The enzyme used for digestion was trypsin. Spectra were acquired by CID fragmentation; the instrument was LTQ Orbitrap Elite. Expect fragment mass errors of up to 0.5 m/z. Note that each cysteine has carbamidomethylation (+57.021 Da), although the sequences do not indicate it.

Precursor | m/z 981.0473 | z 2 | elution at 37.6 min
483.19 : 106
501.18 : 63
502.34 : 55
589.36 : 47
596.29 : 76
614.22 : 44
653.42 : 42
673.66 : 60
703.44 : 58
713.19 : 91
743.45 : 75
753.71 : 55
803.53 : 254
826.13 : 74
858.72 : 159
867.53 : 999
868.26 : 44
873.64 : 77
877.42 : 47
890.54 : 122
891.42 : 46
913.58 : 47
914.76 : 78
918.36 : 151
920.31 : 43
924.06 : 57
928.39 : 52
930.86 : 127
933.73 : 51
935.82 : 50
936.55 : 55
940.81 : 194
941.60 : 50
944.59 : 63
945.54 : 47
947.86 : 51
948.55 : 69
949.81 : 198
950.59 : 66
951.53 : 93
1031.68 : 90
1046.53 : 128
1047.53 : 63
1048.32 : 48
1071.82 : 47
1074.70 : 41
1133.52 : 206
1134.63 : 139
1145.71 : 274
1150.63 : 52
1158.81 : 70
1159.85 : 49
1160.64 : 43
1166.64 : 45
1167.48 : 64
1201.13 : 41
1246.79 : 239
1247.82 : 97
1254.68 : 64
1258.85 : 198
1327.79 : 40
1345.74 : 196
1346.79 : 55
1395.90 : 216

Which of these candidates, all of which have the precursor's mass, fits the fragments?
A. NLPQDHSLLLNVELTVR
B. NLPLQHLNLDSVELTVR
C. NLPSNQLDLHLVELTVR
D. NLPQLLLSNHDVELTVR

B, sequence NLPLQHLNLDSVELTVR. b and y ion matches: 2 for A, 11 for B, 2 for C and 3 for D.

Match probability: 99%
Peaks accounted for: 703.44 (b6), 803.53 (y7), 858.72 (y15-H2O^2), 867.53 (y15^2), 913.58 (b8-NH3), 1031.68 (y9), 1145.71 (y10), 1158.81 (b10), 1159.85 (b10 13C), 1258.85 (y11), 1327.79 (b12-NH3), 1395.90 (y12)